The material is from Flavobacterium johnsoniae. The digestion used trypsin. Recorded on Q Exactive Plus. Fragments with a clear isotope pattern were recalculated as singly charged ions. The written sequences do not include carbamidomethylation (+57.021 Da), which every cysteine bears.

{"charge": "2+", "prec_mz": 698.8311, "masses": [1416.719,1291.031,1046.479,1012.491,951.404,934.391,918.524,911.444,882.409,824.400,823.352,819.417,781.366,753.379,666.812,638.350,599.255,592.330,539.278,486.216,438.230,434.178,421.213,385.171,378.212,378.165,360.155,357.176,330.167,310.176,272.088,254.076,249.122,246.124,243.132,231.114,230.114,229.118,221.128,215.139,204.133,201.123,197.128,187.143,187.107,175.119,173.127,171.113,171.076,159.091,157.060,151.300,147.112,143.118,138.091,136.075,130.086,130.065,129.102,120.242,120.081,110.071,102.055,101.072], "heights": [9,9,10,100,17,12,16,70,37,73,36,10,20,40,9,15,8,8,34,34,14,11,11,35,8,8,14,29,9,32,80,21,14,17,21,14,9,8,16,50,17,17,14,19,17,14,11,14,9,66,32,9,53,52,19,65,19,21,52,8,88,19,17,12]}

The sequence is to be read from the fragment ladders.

With m/z 698.8311 and charge 2+, the precursor has a neutral mass of 1395.648 Da.

Series: y; read from: C-terminus; start: water plus a proton (19.018):
y1 147.112: +128.094 = K
y2 310.176: +163.064 = Y
y3 438.230: +128.054 = Q
y4 539.278: +101.048 = T
y5 638.350: +99.072 = V
y6 753.379: +115.029 = D
y8 911.444: +158.065 = a gap (could be A + S, or G + T, in either order)
y9 1012.491: +101.047 = T
How far from the last y ion to MH+? 384.16 = a stretch that the mass alone does not identify

b series from the N-terminal end, starting value H+ (1.007):
b1 157.060: +156.053 = Q with the terminal +27.99
b2 272.088: +115.028 = D
b3 385.171: +113.083 = L/I
b4 486.216: +101.045 = T

Partial sequence: (+27.99)-QDLT<158.065>DVTQYK. Each L may be isoleucine.

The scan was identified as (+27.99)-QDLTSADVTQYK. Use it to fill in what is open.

158.065 = SA (calculated 158.069)
Whole peptide: calculated 1395.652 Da, measured 1395.648.

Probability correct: 90%
Annotation:
1012.491 y(9)
272.088 b(2)
911.444 y(8)
136.075 immonium Y
147.112 y(1)
129.102 y(1)-H2O
215.139 LT internal
753.379 y(6)
385.171 b(3)
539.278 y(4)
486.216 b(4)
157.060 b(1)
310.176 y(2)
357.176 a(3)
254.076 b(2)-H2O
187.143 LT-CO internal
130.086 y(1)-NH3
201.123 VT internal
638.350 y(5)
197.128 LT-H2O internal
438.230 y(3)
101.072 immonium Q
173.127 VT-CO internal
421.213 y(3)-NH3
230.114 TQ internal
330.167 DLT internal
229.118 DL internal